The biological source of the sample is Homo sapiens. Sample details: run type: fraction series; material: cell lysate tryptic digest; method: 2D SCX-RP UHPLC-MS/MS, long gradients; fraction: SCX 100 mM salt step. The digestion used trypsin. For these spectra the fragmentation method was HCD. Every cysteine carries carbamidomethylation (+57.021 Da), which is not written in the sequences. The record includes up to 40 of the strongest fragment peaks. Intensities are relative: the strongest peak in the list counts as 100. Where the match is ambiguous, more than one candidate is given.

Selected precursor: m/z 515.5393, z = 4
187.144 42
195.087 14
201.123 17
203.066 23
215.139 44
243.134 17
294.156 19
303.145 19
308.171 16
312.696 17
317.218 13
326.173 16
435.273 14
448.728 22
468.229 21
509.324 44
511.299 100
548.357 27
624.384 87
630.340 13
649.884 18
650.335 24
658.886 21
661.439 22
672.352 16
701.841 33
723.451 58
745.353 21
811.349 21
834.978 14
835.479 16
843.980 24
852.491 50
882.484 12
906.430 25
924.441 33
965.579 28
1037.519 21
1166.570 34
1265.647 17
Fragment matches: y3 317.22, y5 511.30, y6 624.38, y6^2+ 312.70, y7 723.45, y8 852.49, y9 965.58, y12^2+ 658.89, y15^2+ 843.98, y17^3+ 630.34, y2-NH3 201.12, y12-H2O^2+ 649.88, y15-H2O^2+ 834.98, int TI-CO 187.14, int GH 195.09, int SD 203.07, int TI 215.14, int LQ[Deamidated] 243.13, int GHV 294.16, int LGH 308.17, y15-H2O^2+ iso1 835.48
Hits:
#1 GLSDEQIHTILQ[Deamidated]VLGHVAK (confidence 0.99)
Modifications: deamidation on Q12
Theoretical neutral mass: 2058.1110 Da
Share of listed intensity explained: 59%
Taxon: Homo sapiens
Observed mass: 2058.128 Da
Residues whose order the peaks leave open: G1-L2, S3-D4, E5-I7, H8-I10, G15-H16, V17-K19